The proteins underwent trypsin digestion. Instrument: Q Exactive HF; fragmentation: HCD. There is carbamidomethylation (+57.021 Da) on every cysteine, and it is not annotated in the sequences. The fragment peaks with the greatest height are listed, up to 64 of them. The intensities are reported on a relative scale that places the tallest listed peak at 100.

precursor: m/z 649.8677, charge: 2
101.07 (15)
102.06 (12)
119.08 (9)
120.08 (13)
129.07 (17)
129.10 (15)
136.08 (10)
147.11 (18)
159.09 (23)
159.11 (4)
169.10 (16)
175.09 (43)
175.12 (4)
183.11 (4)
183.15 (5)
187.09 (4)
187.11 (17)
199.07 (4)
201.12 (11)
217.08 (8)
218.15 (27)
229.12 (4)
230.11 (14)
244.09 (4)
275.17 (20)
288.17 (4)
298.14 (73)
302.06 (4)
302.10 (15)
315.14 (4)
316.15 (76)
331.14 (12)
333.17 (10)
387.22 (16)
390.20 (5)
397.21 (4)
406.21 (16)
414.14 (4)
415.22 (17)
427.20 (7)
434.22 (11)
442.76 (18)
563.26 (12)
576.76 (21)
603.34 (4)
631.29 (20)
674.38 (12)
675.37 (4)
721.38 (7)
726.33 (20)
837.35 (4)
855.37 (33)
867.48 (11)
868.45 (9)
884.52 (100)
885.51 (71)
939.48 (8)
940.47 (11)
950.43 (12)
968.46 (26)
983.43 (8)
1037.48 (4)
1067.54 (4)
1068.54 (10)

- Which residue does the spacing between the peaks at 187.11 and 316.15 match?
  A gap of 129.04 fits glutamate (E), residue mass 129.04.

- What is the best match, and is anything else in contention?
  1. VSEVPLATLNGAK: 0.99

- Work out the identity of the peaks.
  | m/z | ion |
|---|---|
| 884.52 | y9 |
| 316.15 | b3 |
| 298.14 | b3-18 |
| 218.15 | y2 |
| 275.17 | y3 |
| 442.76 | y9^2 |
| 147.11 | y1 |
| 129.07 | int(GA) |
| 415.22 | b4 |
| 187.11 | b2 |
| 387.22 | a4 |
| 169.10 | b2-18 |
| 129.10 | y1-18 |
| 101.07 | int(GA-28) |
| 102.06 | imm E |
| 674.38 | y7 |
| 867.48 | y9-17 |
| 201.12 | y2-17 |
| 217.08 | int(SE) |
| 397.21 | b4-18 |
| 229.12 | int(EV) |
| 199.07 | int(SE-18) |
| 159.11 | a2 |
| 603.34 | y6 |

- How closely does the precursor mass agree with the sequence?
  The deviation from the calculated m/z of 649.8694 is -2.6 ppm.

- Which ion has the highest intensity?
  m/z 884.52 represents y9, namely the last 9 residues (PLATLNGAK), charge 1+.